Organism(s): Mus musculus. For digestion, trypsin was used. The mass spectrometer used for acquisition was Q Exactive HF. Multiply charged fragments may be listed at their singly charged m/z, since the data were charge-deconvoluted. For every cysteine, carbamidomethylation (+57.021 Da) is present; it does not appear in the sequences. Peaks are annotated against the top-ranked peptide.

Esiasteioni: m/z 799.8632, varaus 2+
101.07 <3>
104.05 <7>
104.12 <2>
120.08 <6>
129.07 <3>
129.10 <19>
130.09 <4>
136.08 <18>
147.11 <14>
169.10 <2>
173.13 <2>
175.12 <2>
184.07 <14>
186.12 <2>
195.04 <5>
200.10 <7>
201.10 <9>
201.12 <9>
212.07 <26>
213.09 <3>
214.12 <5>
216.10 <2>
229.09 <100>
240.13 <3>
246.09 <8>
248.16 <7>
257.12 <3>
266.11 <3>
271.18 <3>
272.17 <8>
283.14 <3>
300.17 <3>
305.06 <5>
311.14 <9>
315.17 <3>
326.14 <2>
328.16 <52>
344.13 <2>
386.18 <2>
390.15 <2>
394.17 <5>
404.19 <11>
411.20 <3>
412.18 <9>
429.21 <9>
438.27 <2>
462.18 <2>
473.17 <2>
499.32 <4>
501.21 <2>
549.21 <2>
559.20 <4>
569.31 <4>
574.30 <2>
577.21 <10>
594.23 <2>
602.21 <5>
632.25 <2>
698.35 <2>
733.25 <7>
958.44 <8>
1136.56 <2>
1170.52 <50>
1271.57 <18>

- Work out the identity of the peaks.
  147.11 -> y1 +K; 438.27 -> y3 +YK; 569.31 -> y4 +M; 698.35 -> y5 +E; 958.44 -> y7 +ME; 1170.52 -> y9 +PD; 1271.57 -> y10 +T; 229.09 -> b2 +NN; 328.16 -> b3 +V; 429.21 -> b4 +T; 129.10 -> y1-H2O; 130.09 -> y1-NH3; 212.07 -> b2-NH3; 311.14 -> b3-NH3; 411.20 -> b4-H2O; 412.18 -> b4-NH3; 201.10 -> a2; 300.17 -> a3; 173.13 -> internal-VT-CO; 186.12 -> internal-NV-CO; 201.12 -> internal-VT; 213.09 -> internal-PD; 214.12 -> internal-NV; 315.17 -> internal-NVT; 344.13 -> internal-PDM; 473.17 -> internal-PDME; 602.21 -> internal-PDMEE; 733.25 -> internal-PDMEEM; 104.05 -> imm. M; 136.08 -> imm. Y

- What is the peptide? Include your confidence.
  NNVTPDMEEMYKK
P(correct): 99%

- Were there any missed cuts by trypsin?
  1 skipped, after K12.

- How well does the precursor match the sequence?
  The calculated m/z is 799.8631, so the error is +0.1 ppm.

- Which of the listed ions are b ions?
  b2, b3 and b4.